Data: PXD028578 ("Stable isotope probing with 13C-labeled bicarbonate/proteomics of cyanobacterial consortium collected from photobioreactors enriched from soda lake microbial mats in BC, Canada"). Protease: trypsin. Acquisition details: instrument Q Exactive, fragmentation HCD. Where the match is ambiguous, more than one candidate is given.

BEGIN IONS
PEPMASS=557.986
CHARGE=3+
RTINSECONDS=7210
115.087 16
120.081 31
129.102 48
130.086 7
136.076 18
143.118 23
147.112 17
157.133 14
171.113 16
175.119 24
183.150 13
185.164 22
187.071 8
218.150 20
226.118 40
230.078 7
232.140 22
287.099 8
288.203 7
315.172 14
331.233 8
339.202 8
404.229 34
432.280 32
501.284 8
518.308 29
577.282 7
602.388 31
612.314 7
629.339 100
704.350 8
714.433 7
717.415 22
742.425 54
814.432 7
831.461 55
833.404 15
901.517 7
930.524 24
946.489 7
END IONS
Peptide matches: {"KFGAPQIVNDGITIAK": "99%"}
Mods: none
Intensity explained: 74%
Backbone bonds with an ion: 11 of 15
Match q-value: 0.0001
Residues whose order the peaks leave open: K1-A4, G11-I12
Assignments:
imm F: 120.08
y1-H2O: 129.10
y1-NH3: 130.09
int GI-CO: 143.12
y1: 147.11
int GI: 171.11
y2: 218.15
int PQ: 226.12
int ND: 230.08
int NDG: 287.10
b6++: 315.17
y3: 331.23
int PQI: 339.20
b4: 404.23
y4: 432.28
b5: 501.28
y6: 602.39
b6-NH3: 612.31
b6: 629.34
a7: 714.43
y7: 717.42
b7: 742.43
y8-NH3: 814.43
y8: 831.46
y9: 930.52